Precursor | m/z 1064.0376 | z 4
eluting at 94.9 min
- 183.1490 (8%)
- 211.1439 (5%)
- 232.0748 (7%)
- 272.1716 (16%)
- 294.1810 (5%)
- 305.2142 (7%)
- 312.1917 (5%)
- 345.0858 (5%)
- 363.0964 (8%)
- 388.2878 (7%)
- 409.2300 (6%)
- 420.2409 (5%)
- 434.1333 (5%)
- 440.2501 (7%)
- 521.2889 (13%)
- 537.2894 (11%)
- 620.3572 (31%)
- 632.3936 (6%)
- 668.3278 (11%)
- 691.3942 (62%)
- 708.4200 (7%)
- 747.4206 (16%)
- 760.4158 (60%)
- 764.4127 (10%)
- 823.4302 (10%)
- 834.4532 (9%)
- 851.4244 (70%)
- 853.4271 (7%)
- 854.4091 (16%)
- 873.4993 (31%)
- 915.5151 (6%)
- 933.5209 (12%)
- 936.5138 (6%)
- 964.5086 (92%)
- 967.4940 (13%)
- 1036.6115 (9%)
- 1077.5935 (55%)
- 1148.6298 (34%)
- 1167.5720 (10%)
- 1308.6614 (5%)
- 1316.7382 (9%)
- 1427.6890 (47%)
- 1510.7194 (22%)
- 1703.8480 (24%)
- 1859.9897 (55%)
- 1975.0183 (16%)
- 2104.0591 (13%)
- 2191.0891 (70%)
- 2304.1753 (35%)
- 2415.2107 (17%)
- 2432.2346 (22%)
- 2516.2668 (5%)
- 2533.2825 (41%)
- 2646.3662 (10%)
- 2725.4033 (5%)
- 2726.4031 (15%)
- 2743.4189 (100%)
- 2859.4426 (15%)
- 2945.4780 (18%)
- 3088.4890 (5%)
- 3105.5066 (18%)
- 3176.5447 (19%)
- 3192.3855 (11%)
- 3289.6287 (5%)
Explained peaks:
m/z 2743.4189: y21
m/z 964.5086: b6
m/z 2191.0891: y16
m/z 851.4244: b5
m/z 691.3942: b4
m/z 1077.5935: b7
m/z 1859.9897: y13
m/z 1427.6890: y12
m/z 2533.2825: y19
m/z 2304.1753: y17
m/z 1148.6298: b8
m/z 620.3572: b3
m/z 1510.7194: b11
m/z 2432.2346: y18
m/z 3176.5447: y25
m/z 3105.5066: y24
m/z 2945.4780: y23
m/z 2415.2107: y18-NH3
m/z 854.4091: y7
m/z 1975.0183: y14
m/z 272.1716: y2
m/z 2726.4031: y21-NH3
m/z 967.4940: y8
m/z 521.2889: b2
m/z 2104.0591: y15
m/z 668.3278: y6
m/z 537.2894: y5
m/z 1167.5720: y10
m/z 823.4302: a5
m/z 2646.3662: y20
m/z 764.4127: internal SEDK(tmtpro)
m/z 363.0964: internal C(cam)SD
m/z 183.1490: internal PL-CO
m/z 440.2501: internal PLTQ
m/z 305.2142: whole tag
m/z 232.0748: internal AC(cam)
m/z 936.5138: a6
m/z 409.2300: y3
m/z 211.1439: internal PL
m/z 3088.4890: y24-NH3
m/z 312.1917: internal PLT
m/z 2516.2668: y19-NH3
m/z 434.1333: internal AC(cam)SD
m/z 1308.6614: b9
m/z 2725.4033: y21-H2O
m/z 294.1810: internal PLT-H2O
m/z 345.0858: internal C(cam)SD-H2O
m/z 3289.6287: y26
Likeliest peptide: (tmtpro)-SEVAC(cam)LLAC(cam)SDPLTQISEDK(tmtpro)PYAELWMGAHPR
Confidence: 0.99
Close rivals: -
Mods: a TMTpro tag on the N-terminus, carbamidomethylation on C5, carbamidomethylation on C9 and a TMTpro tag on K20
Calculated monoisotopic mass: 4252.1252 Da
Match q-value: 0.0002
Species: Rattus norvegicus

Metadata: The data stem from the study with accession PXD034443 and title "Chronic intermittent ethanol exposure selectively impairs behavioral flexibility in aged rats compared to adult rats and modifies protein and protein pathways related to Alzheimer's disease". Taxonomy: Rattus norvegicus. Sample conditions: material: hippocampus; time: aged (70 weeks old at start); tmt mix: ethanol gavage and water gavage rats; fraction: 17. Proteolytic enzyme: trypsin. Mass spectrometer used: Q Exactive HF.